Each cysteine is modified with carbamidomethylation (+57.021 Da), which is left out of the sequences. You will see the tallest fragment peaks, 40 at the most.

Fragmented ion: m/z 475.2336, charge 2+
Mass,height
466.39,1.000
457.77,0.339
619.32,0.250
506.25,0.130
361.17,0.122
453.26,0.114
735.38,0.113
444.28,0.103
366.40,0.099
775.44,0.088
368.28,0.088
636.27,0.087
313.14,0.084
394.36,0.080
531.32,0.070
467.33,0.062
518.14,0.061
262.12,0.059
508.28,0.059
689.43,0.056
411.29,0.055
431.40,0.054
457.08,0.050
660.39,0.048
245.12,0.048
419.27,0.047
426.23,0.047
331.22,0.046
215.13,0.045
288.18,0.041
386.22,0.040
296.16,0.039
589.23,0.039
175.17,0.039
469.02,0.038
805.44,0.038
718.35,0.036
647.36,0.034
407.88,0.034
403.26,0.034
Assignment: SSDEGIVSR 0.99
Calculated monoisotopic mass: 948.4512 Da; Intensity explained: 37%; Bond coverage: 4 of 8; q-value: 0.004; From protein: Uromodulin (UMOD, P07911); Species: Homo sapiens; Neutral mass: 948.453 Da; Specificity: one end was not made by the enzyme
What each peak is:
y3 +VSR	361.17
y5 +GI	531.32
y6 +E	660.39
y7 +D	775.44
b4	419.27
b6 +GI	589.23
y2-NH3	245.12
p-H2O(2+)	466.39

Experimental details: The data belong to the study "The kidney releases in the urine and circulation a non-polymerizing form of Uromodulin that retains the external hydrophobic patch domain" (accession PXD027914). The biological material was derived from Homo sapiens. Sample conditions: method: Orbitrap Fusion Lumos, trypsin digest, CID. Enzyme used for proteolysis: trypsin. Fragmentation | CID. MS2 resolution: low (0.5 m/z tolerance).